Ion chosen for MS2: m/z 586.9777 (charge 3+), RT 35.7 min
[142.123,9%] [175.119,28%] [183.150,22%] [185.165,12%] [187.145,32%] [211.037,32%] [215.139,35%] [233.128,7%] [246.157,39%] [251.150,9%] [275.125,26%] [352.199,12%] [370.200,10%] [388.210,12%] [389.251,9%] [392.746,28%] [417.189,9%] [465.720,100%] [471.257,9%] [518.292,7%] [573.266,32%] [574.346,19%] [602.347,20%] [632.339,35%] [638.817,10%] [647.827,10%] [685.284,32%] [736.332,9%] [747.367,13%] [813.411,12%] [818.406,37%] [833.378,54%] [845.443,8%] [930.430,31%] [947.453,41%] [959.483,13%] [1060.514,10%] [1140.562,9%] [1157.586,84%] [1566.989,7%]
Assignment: LTLHHPLEADNEITR - 0.99
Modified residues: none
Molecular formula: C76H123N23O25
Calculated monoisotopic mass: 1757.9060 Da
Precursor mass error: +3.0 ppm
Cleavages seen: 11 of 14
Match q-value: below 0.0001
Protein match: Smp-30/Cgr1 family protein, hypothetical (BruAb1_2105, Q57AD2)
Position in protein: 87-101
Identified fragments:
ion	m/z
y8-17^2	465.720
y10	1157.586
y8	947.453
y7	818.406
b2	215.139
y5	632.339
a2	187.145
y8-17	930.430
y1	175.119
int. HH	275.125
b5	602.347
a5	574.346
y6	747.367
int. TLH	352.199
int. LHH	388.210
y11-18^2	638.817
y11^2	647.827
y9	1060.514
y10-17	1140.562
int. LH	251.150
y3	389.251
b8^2	471.257
y4	518.292

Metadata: Taxon: Brucella abortus. Protein cleavage by trypsin. Note that the instrument was Q Exactive.